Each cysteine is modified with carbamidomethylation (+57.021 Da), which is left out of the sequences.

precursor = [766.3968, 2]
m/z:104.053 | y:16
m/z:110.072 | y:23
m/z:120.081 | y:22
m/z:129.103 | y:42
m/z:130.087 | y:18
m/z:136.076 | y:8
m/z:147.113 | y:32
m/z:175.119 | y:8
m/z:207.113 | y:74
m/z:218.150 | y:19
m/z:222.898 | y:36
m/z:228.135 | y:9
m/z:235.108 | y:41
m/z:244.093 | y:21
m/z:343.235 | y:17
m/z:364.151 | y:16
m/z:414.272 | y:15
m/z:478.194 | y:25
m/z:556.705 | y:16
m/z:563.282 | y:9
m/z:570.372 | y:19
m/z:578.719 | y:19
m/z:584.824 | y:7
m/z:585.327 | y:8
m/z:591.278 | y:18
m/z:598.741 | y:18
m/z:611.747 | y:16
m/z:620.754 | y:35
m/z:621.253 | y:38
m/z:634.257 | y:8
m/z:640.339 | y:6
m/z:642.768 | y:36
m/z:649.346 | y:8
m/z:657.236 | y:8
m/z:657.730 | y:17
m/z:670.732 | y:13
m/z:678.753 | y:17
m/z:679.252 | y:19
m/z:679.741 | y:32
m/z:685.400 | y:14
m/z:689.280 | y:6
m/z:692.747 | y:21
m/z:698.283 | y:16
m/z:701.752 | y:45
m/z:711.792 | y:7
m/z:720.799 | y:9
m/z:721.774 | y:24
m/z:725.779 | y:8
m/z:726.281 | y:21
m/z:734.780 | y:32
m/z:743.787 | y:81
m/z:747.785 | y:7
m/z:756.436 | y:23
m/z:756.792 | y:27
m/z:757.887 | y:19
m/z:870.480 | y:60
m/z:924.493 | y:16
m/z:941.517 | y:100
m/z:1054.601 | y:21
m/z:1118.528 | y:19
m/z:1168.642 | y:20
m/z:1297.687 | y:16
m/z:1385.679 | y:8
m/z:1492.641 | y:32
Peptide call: SFENLANADRPVAK
Estimated probability: 99%
Formula: C66H106N20O22; Calculated monoisotopic mass: 1530.7791 Da; Explained intensity: 50%; Backbone bonds with an ion: 11 of 13; Source protein: PDZ domain-containing protein 2 (PDZD2, O15018); Residues: 2341-2354; Taxon: Homo sapiens; Precursor neutral mass: 1530.779 Da; Order not fixed by the main ion series: S1-F2, P11-V12
Ion assignments: 120.081: imm F; 129.103: y1-H2O; 130.087: y1-NH3; 147.113: y1; 207.113: a2; 218.150: y2; 228.135: internal NL; 235.108: b2; 244.093: internal EN; 364.151: b3; 414.272: y4; 478.194: b4; 563.282: a5; 570.372: y5; 584.824: y11++; 585.327: y11++ 13C; 591.278: b5; 640.339: y12-H2O++; 649.346: y12++; 685.400: y6; 756.436: y7; 757.887: parent-NH3++; 870.480: y8; 924.493: y9-NH3; 941.517: y9; 1054.601: y10; 1118.528: b10; 1168.642: y11; 1297.687: y12; 1385.679: b13

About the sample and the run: Biological source: Homo sapiens. Sample details: material: kidney tissue; method: LC-MS/MS, Q Exactive HF. Proteins were subjected to digestion with trypsin. MS/MS fragmentation: HCD.